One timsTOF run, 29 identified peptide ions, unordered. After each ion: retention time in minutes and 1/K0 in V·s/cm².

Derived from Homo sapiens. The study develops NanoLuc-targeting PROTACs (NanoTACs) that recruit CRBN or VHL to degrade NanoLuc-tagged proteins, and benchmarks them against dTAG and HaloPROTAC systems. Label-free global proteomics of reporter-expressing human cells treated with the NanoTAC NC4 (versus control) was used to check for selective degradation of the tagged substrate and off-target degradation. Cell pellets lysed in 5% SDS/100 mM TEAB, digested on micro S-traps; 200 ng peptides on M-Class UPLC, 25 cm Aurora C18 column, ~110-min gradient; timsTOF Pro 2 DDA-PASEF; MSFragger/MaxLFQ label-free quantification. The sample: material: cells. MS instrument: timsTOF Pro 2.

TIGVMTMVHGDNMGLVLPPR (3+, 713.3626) RT 95.0 min; 1/K0 = 0.961
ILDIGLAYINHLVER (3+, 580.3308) RT 104.2 min; 1/K0 = 0.870
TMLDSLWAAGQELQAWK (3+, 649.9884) RT 112.6 min; 1/K0 = 0.907
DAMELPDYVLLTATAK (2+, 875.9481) RT 106.8 min; 1/K0 = 1.077
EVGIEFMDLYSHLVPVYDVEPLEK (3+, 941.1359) RT 112.8 min; 1/K0 = 0.987
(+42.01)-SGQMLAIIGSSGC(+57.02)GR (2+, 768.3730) RT 94.0 min; 1/K0 = 1.000
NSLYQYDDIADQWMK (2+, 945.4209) RT 97.1 min; 1/K0 = 1.096
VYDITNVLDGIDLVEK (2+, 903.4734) RT 108.6 min; 1/K0 = 1.119
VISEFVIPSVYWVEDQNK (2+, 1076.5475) RT 107.3 min; 1/K0 = 1.178
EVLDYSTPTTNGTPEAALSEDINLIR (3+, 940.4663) RT 103.8 min; 1/K0 = 1.129
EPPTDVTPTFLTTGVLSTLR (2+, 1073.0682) RT 107.5 min; 1/K0 = 1.193
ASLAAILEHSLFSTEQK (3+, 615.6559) RT 103.2 min; 1/K0 = 0.869
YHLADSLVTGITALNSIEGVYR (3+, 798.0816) RT 107.7 min; 1/K0 = 0.915
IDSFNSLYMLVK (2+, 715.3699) RT 99.8 min; 1/K0 = 0.981
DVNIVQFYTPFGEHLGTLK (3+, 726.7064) RT 104.3 min; 1/K0 = 0.888
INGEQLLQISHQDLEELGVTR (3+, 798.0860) RT 104.0 min; 1/K0 = 0.925
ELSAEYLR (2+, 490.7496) RT 95.5 min; 1/K0 = 0.822
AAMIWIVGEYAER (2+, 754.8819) RT 97.6 min; 1/K0 = 0.995
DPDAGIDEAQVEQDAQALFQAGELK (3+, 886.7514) RT 109.6 min; 1/K0 = 1.068
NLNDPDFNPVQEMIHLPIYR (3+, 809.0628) RT 106.3 min; 1/K0 = 0.919
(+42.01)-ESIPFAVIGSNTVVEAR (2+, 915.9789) RT 96.8 min; 1/K0 = 1.088
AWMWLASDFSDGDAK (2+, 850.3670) RT 102.0 min; 1/K0 = 1.056
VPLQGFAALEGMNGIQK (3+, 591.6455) RT 95.0 min; 1/K0 = 0.857
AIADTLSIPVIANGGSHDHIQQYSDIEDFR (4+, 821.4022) RT 96.4 min; 1/K0 = 0.995
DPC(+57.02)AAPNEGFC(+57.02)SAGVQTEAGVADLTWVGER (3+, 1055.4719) RT 100.6 min; 1/K0 = 1.163
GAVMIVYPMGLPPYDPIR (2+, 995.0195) RT 106.6 min; 1/K0 = 1.137
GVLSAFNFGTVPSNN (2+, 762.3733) RT 101.8 min; 1/K0 = 0.994
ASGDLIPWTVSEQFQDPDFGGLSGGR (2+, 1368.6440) RT 108.2 min; 1/K0 = 1.303
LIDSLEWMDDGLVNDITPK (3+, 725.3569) RT 109.6 min; 1/K0 = 0.913